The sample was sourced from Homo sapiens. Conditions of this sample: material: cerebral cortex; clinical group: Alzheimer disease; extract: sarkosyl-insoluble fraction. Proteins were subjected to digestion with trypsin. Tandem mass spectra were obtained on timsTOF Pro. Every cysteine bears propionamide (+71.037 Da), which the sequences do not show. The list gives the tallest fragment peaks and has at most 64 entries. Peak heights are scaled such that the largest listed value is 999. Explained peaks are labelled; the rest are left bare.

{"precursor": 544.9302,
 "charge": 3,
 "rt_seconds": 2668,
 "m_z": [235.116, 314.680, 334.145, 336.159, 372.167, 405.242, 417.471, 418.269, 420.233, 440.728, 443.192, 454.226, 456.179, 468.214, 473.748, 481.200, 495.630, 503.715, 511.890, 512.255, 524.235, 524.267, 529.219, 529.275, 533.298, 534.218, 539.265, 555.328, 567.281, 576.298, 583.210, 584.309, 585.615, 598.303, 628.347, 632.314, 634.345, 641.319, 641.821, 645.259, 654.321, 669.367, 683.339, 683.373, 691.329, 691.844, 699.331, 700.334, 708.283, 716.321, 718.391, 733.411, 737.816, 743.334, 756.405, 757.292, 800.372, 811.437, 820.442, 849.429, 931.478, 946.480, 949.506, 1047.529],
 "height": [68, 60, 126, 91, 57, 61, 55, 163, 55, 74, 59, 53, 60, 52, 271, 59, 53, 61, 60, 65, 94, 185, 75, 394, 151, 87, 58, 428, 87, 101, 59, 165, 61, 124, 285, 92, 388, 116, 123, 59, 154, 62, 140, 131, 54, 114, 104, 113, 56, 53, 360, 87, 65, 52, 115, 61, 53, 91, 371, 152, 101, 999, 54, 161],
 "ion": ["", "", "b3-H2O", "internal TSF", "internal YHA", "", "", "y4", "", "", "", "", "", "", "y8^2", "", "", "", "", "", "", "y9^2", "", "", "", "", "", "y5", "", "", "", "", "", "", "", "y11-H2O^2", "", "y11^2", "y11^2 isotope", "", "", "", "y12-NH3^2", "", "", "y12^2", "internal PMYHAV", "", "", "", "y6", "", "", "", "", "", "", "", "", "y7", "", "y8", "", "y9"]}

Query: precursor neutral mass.
1631.769 Da, found by subtracting 1.00728 from the m/z and multiplying the difference by 3.

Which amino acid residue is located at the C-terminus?
K (lysine).

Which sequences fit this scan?
1. YSTSFTPMYHAVTK (0.99)

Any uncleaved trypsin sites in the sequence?
Missed sites: 0.